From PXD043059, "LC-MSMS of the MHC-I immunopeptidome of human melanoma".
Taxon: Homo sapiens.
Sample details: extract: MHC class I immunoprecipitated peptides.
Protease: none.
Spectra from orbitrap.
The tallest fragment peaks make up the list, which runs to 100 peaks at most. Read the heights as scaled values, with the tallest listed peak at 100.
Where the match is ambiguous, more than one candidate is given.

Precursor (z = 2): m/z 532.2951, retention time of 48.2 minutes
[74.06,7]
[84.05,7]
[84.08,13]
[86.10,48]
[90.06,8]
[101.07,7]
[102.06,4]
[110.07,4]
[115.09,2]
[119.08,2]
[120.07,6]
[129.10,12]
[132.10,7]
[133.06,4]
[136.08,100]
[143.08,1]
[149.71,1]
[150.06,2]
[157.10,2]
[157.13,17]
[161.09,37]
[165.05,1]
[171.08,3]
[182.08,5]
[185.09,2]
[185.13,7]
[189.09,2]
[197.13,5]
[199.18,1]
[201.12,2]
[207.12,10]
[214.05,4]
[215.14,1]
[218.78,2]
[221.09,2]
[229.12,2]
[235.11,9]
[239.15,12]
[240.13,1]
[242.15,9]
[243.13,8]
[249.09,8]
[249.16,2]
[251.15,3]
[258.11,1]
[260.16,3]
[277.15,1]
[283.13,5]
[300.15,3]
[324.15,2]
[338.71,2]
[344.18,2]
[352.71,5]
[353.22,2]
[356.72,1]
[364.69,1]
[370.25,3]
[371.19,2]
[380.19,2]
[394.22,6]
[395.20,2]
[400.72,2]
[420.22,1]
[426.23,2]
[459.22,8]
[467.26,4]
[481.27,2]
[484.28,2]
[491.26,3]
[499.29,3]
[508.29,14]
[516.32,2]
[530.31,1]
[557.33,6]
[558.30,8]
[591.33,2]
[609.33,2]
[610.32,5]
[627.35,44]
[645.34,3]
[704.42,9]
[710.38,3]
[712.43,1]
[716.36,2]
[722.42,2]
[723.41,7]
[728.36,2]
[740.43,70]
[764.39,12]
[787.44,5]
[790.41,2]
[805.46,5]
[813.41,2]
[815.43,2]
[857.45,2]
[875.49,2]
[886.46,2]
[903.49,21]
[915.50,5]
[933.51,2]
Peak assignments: 90.06 y1+ | 161.09 y2+ | 324.15 y3+ | 370.25 b3+ | 499.29 b4+ | 627.35 b5+ | 740.43 b6+ | 903.49 b7+ | 143.08 y2-H2O+ | 239.15 b2-H2O+ | 240.13 b2-NH3+ | 353.22 b3-NH3+ | 610.32 b5-NH3+ | 722.42 b6-H2O+ | 723.41 b6-NH3+ | 886.46 b7-NH3+ | 712.43 a6+ | 207.12 int(YA-CO) | 215.14 int(IE-CO) | 235.11 int(YA) | 242.15 int(QI) | 243.13 int(IE) | 249.16 int(LY-CO) | 258.11 int(EQ) | 277.15 int(LY) | 484.28 int(IEQL) | 84.05 Imm-E-H2O | 84.08 Imm-K-NH3 | 86.10 Imm-L/I | 101.07 Imm-Q | 102.06 Imm-E | 136.08 Imm-Y
Putative IDs:
1. KQIEQLYAA (99%)
Formula: C48H78N12O15 | Calculated monoisotopic mass: 1062.5710 Da | Explained intensity: 63% | Bond coverage: 6 of 8 | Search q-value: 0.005 | Organism: Homo sapiens | Precursor neutral mass: 1062.576 Da | Stretches of unproven order: K1-I3